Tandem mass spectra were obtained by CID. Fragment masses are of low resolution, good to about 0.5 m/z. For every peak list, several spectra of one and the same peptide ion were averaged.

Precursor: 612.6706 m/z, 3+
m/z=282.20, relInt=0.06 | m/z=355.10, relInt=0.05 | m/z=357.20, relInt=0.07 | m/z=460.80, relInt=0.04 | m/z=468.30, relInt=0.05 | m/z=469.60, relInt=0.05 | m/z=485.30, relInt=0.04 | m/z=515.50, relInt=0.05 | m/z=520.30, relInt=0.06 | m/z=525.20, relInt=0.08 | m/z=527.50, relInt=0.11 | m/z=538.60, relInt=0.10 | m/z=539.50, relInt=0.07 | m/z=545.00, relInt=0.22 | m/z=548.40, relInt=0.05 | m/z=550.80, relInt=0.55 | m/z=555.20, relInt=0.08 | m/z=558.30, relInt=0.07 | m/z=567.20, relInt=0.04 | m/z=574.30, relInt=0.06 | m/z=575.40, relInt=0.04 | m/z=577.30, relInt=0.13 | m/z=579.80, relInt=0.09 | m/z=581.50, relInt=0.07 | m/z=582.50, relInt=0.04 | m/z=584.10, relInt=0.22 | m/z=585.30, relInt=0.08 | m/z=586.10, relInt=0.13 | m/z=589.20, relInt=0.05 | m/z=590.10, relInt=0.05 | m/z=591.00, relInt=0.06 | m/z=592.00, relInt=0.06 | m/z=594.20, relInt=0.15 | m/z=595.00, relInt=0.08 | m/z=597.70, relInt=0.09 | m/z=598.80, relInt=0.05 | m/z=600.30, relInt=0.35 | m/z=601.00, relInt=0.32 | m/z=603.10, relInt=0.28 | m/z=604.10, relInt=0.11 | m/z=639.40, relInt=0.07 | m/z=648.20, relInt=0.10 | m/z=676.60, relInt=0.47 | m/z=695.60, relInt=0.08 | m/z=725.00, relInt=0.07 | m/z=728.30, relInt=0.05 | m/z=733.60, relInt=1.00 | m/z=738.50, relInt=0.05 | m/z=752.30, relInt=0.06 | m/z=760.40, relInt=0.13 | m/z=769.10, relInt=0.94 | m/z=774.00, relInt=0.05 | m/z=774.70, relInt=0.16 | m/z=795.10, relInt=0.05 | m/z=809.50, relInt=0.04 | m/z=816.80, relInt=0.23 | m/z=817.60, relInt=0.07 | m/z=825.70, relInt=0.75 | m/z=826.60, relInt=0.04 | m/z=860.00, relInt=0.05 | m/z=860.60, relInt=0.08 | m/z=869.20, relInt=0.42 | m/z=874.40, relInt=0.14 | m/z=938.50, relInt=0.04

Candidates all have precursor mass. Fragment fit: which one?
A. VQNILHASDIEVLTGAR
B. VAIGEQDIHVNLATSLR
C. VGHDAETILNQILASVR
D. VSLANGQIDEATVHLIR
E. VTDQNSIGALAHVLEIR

Candidate D: VSLANGQIDEATVHLIR.

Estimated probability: 0.99
Assignments: 738.50 (y6); 809.50 (y7); 938.50 (y8); 527.50 (y9^2); 584.10 (y10^2); 648.20 (y11^2); 676.60 (y12^2); 733.60 (y13^2); 769.10 (y14^2); 825.70 (y15^2); 550.80 (y15^3); 869.20 (y16^2); 579.80 (y16^3); 485.30 (b5); 600.30 (b12^2); 282.20 (b3-H2O)